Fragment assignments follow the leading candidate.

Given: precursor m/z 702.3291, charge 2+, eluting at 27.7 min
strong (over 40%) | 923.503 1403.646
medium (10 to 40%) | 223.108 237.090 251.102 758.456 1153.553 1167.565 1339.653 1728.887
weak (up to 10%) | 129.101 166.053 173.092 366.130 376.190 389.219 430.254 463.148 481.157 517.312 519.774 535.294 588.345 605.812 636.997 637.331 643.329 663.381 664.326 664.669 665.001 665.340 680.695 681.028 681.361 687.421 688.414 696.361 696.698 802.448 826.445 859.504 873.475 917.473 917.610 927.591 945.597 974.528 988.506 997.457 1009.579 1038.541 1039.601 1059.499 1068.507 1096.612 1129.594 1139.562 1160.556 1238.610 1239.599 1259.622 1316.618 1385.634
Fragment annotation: y1 at 166.053 | y2 at 237.090 | y5 at 535.294 | y6 at 663.381 | y7 at 826.445 | y8 at 923.503 | y9 at 1038.541 | y9^2+ at 519.774 | y10 at 1153.553 | y11 at 1316.618 | b2 at 251.102 | b3 at 366.130 | b4 at 481.157 | b8 at 997.457 | b9 at 1068.507 | b10 at 1167.565 | b11 at 1238.610 | y2-64 at 173.092 | y8-64 at 859.504 | y9-64 at 974.528 | b4-18 at 463.148 | a2 at 223.108 | precursor at 1403.646 | internal-PYK at 389.219 | internal-PYKK at 517.312 | internal-PYKKAV at 687.421
Best hit: SYDDPYKKAVAM[+15.9949] 0.99
Mods: oxidation on M12
Error: -0.2 ppm
Protein's organism: Homo sapiens
Measured neutral mass: 1402.644 Da

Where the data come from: The sample comes from Homo sapiens. Conditions of this sample: strain: C1R.B*07:02; material: B-lymphoblastoid cells; genotype: transfected with HLA-B*07:02; treatment: uninfected; extract: HLA class I peptides immunopurified with W6/32 antibody; fraction: pool 3. No enzymatic digestion preceded the measurement of these peptides. The instrument in this experiment was Q Exactive.